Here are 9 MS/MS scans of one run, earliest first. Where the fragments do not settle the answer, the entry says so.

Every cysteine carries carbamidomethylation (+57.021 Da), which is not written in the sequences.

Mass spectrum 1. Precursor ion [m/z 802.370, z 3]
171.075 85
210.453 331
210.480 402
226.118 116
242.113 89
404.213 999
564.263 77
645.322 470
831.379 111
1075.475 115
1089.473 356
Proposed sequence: GPSGPQGP[Oxidation]GGPP[Oxidation]GP[Oxidation]KGNSGEP[Oxidation]GAP[Oxidation]GSK
Est. probability: 0.10
Other contenders: GPSGPQGP[Oxidation]GGP[Oxidation]P[Oxidation]GPKGNSGEP[Oxidation]GAP[Oxidation]GSK (prob. 0.10); GPSGP[Oxidation]QGP[Oxidation]GGPP[Oxidation]GPKGNSGEP[Oxidation]GAP[Oxidation]GSK (prob. 0.05); GP[Oxidation]SGPQGP[Oxidation]GGPP[Oxidation]GPKGNSGEP[Oxidation]GAP[Oxidation]GSK (prob. 0.05); something unlisted (prob. 0.70)
The site of the modification is ambiguous.
Peak labels for the first candidate: y4 (404.213); y7 +P[Oxidation]GA (645.322); y9 +GE (831.379); y12 +GNS (1089.473); b3 +GPS (242.113); b13 (1075.475); GP[Oxidation] internal (171.075); PQ internal (226.118)

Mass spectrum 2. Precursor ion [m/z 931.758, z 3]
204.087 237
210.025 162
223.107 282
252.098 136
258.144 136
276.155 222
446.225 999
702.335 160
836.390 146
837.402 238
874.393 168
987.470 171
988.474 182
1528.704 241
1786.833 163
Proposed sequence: DGPP[Oxidation]GPAGNTGAP[Oxidation]GSP[Oxidation]GVSGP[Oxidation]KGDAGQP[Oxidation]GEK
Est. probability: 0.20
Other contenders: DGPP[Oxidation]GP[Oxidation]AGNTGAP[Oxidation]GSP[Oxidation]GVSGPKGDAGQP[Oxidation]GEK (prob. 0.10); DGP[Oxidation]P[Oxidation]GPAGNTGAP[Oxidation]GSP[Oxidation]GVSGPKGDAGQP[Oxidation]GEK (prob. 0.05); something unlisted (prob. 0.65)
The site of the modification is ambiguous.
Peak labels for the first candidate: y2 +EK (276.155); y4 +P[Oxidation]G (446.225); y7 +AGQ (702.335); y9 +GD (874.393); y16 (1528.704); y2-H2O (258.144); b3-H2O (252.098)

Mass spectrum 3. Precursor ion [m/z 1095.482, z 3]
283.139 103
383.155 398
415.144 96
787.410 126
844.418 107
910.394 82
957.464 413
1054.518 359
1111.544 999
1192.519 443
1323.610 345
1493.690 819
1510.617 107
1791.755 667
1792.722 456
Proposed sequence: GPAGPP[Oxidation]GGP[Oxidation]GDKGDP[Oxidation]GEDGQP[Oxidation]GPDGPP[Oxidation]GPAGTTGQR
Est. probability: 0.35
Other contenders: something unlisted (prob. 0.65)
Peak labels: y8 (787.410); y9 +G (844.418); y10 +P[Oxidation] (957.464); y11 +P (1054.518); y12 +G (1111.544); y14 +PD (1323.610); y16 +P[Oxidation]G (1493.690); b4 (283.139); b14 (1192.519); b20 (1791.755); P[Oxidation]GPD internal (383.155); DP[Oxidation]GE internal (415.144)

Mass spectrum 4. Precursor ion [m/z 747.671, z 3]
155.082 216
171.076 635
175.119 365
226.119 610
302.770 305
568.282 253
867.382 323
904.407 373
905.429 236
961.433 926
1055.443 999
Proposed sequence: RGP[Oxidation]P[Oxidation]GAP[Oxidation]GEMGPQGP[Oxidation]P[Oxidation]GEP[Oxidation]GFR
Est. probability: 0.40
Other contenders: something unlisted (prob. 0.60)
Peak labels: y1 +R (175.119); y8 (904.407); y9 +G (961.433); b6 (568.282); b9 +P[Oxidation]GE (867.382); b11 +MG (1055.443); GP internal (155.082); GP[Oxidation] internal (171.076); PQ internal (226.119)

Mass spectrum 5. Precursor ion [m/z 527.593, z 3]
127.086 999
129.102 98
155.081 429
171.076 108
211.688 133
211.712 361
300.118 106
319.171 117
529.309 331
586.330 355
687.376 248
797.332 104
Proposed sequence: GPP[Oxidation]GESGAAGPTGPIGSR
Est. probability: 0.35
Other contenders: something unlisted (prob. 0.65)
Peak labels: y3 +GSR (319.171); y5 +PI (529.309); y6 +G (586.330); y7 +T (687.376); b2 +GP (155.081); a2 (127.086); P[Oxidation]G internal (171.076); P[Oxidation]GE internal (300.118)

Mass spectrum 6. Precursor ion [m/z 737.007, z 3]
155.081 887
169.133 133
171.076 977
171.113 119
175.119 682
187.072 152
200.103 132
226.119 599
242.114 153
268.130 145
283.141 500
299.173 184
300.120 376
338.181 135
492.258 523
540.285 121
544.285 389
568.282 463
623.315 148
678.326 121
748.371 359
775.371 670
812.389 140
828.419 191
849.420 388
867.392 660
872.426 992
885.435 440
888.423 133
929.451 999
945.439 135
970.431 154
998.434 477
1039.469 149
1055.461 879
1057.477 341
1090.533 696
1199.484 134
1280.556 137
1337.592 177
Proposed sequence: RGP[Oxidation]P[Oxidation]GAP[Oxidation]GEMGPQGPPGEP[Oxidation]GFR
Est. probability: 0.35
Other contenders: something unlisted (prob. 0.65)
Peak labels: y1 +R (175.119); y4 +P[Oxidation]GF (492.258); y6 +GE (678.326); y7 +P (775.371); y8 +P (872.426); y9 +G (929.451); b6 (568.282); b9 +P[Oxidation]GE (867.392); b10 +M (998.434); b11 +G (1055.461); b13 +PQ (1280.556); b14 +G (1337.592); a6 (540.285); GP internal (155.081); GP[Oxidation] internal (171.076); GE internal (187.072); PQ internal (226.119); P[Oxidation]GA internal (242.114); GPQ internal (283.141); P[Oxidation]GE internal (300.120)

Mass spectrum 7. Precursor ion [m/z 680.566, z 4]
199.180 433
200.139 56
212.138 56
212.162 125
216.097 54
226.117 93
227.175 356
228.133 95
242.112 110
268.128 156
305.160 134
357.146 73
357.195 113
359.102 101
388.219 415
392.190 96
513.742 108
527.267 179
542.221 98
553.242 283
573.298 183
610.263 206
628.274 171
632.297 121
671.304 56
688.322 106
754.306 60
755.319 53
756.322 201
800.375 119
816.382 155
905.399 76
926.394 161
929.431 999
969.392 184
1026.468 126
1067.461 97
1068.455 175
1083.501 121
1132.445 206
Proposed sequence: GAP[Oxidation]GDRGEP[Oxidation]GPP[Oxidation]GPAGFAGPP[Oxidation]GADGQP[Oxidation]GAK
Est. probability: 0.30
Other contenders: GAP[Oxidation]GDRGEP[Oxidation]GPPGP[Oxidation]AGFAGPP[Oxidation]GADGQP[Oxidation]GAK (prob. 0.05); something unlisted (prob. 0.65)
The site of the modification is ambiguous.
Peak labels for the first candidate: y4 (388.219); y6 +GQ (573.298); y7 +D (688.322); y9 +GA (816.382); y10 +P[Oxidation] (929.431); y11 +P (1026.468); y11++ (513.742); y12 +G (1083.501); b3 +GAP[Oxidation] (242.112); b8 (756.322); b10 +P[Oxidation]G (926.394); y2-H2O (200.139); y7-NH3 (671.304); b6-NH3 (553.242); b7-NH3 (610.263); GPA internal (226.117); P[Oxidation]GP internal (268.128); P[Oxidation]GADGQ internal (542.221)

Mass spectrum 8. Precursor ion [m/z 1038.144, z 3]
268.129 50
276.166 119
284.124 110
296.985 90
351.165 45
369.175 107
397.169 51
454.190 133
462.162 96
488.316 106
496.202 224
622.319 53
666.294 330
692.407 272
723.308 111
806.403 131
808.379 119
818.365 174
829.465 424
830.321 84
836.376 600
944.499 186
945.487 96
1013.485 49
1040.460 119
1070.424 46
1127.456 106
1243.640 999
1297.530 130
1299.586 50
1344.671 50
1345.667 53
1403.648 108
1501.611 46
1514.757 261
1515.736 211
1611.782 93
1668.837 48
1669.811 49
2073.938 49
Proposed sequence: GFP[Oxidation]GP[Oxidation]P[Oxidation]GPDGLP[Oxidation]GSM[Oxidation]GPP[Oxidation]GTP[Oxidation]SVDHGFLVTR
Est. probability: 0.15
Other contenders: GFP[Oxidation]GPP[Oxidation]GP[Oxidation]DGLP[Oxidation]GSM[Oxidation]GPP[Oxidation]GTP[Oxidation]SVDHGFLVTR (prob. 0.15); something unlisted (prob. 0.70)
The site of the modification is ambiguous.
Peak labels for the first candidate: y2 +TR (276.166); y4 +LV (488.316); y6 +GF (692.407); y7 +H (829.465); y8 +D (944.499); y11 +P[Oxidation]SV (1243.640); y11++ (622.319); y12 +T (1344.671); y14 +P[Oxidation]G (1514.757); y15 +P (1611.782); y15++ (806.403); y16 +G (1668.837); b11 (1040.460); b16 (1501.611); P[Oxidation]GP internal (268.129); P[Oxidation]GP[Oxidation] internal (284.124); PP[Oxidation]GT internal (369.175); P[Oxidation]GP[Oxidation]P[Oxidation] internal (397.169); P[Oxidation]GP[Oxidation]P[Oxidation]G internal (454.190); P[Oxidation]GSM[Oxidation]G internal (462.162); P[Oxidation]P[Oxidation]GPD internal (496.202); y12 M+1 (1345.667)

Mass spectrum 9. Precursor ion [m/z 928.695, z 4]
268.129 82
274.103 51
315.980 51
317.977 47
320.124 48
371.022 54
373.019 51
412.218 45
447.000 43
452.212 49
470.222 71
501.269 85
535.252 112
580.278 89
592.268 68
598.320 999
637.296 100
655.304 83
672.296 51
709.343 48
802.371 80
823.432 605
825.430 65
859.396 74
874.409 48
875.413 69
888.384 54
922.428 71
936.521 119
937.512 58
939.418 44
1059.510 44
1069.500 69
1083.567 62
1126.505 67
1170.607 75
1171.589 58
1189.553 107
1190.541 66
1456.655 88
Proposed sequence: TGDAGPVGPP[Oxidation]GP[Oxidation]PGPP[Oxidation]GPP[Oxidation]GPPSAGFDFSFLPQPPQEK
Est. probability: 0.15
Other contenders: TGDAGPVGPP[Oxidation]GPP[Oxidation]GPP[Oxidation]GP[Oxidation]PGPPSAGFDFSFLPQPPQEK (prob. 0.15); something unlisted (prob. 0.70)
The site of the modification is ambiguous.
Peak labels for the first candidate: y4 (501.269); y5 +P (598.320); y7 +PQ (823.432); y7++ (412.218); y8 +L (936.521); y9 +F (1083.567); y10 +S (1170.607); b3 +TGD (274.103); b8 (655.304); b11 +PP[Oxidation]G (922.428); b14 +P[Oxidation]PG (1189.553); b17 +PP[Oxidation]G (1456.655); y6-NH3 (709.343); b7-H2O (580.278); b8-H2O (637.296); GPP[Oxidation] internal (268.129); GFD internal (320.124); PPQE internal (452.212); PP[Oxidation]GP[Oxidation]PG internal (535.252)

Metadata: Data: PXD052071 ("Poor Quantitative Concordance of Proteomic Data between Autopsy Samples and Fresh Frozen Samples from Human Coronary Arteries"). The biological source of the sample is Homo sapiens. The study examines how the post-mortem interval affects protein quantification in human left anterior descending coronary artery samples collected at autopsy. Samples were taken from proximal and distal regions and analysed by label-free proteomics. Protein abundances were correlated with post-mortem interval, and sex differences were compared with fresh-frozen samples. Digest: trypsin. Fragmentation by HCD; spectra measured on Q Exactive HF.